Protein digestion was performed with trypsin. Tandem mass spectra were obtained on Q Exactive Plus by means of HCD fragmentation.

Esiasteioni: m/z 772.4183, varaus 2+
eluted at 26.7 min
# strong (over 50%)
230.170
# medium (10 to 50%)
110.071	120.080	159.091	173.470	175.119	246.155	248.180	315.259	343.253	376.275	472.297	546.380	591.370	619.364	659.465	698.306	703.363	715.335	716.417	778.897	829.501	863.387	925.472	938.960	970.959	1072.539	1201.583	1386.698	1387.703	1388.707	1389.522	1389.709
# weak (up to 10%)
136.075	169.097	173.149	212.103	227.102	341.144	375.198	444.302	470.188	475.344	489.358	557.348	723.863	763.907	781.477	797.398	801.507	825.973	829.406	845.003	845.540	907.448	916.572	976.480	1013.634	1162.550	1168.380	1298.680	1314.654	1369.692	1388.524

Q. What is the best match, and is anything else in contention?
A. (+229.16)-IEFPLPNEEAR
Confidence in the match: 0.99
Competing matches: none in contention

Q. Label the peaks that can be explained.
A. 175.119 y1 | 246.155 y2 | 375.198 y3 | 715.335 y6 | 925.472 y8 | 1072.539 y9 | 1201.583 y10 | 343.253 b1 | 472.297 b2 | 619.364 b3 | 716.417 b4 | 829.501 b5 | 1298.680 b9 | 698.306 y6-17 | 315.259 a1 | 444.302 a2 | 591.370 a3 | 801.507 a5 | 763.907 p-17^2+ | 341.144 internal PNE | 470.188 internal PNEE | 120.080 imm(F) | 230.170 intact tag

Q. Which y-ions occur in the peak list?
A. y1, y2, y3, y6, y8, y9 and y10.